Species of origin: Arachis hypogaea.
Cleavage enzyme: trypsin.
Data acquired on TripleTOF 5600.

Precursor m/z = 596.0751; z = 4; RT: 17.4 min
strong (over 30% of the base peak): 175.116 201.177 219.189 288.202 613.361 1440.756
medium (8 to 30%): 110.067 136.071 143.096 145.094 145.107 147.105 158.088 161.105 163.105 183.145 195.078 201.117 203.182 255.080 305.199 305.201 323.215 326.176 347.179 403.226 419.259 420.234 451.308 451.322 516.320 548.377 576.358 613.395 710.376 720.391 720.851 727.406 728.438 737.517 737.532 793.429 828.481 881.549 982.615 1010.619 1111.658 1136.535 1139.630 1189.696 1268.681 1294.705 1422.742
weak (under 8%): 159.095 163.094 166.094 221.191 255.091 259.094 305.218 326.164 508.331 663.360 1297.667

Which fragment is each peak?
y1 at 175.116, y2 at 288.202, y3 at 403.226, y4 at 516.320, y5 at 613.361, b7++ at 663.360, y6-NH3 at 710.376, y6 at 727.406, b1 at 737.517, b3 at 881.549, a4 at 982.615, b4 at 1010.619, a5 at 1111.658, b5 at 1139.630, b6 at 1268.681, b8-H2O at 1422.742, b8 at 1440.756

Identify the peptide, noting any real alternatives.
[iTRAQ8plex]-K[iTRAQ8plex]GSEEEGDITNPIN[Deamidated]LR
How sure: 0.99

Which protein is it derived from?
Allergen Ara h 1, clone P41B (P43238), residues 386 to 401 (other genes whose proteins hold it: 3).

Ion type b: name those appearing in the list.
b1, b3, b4, b5, b6, b7 and b8.

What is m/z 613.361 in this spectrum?
The signal at m/z 613.361 is annotated y5: the last 5 residues (PINLR), charge 1+.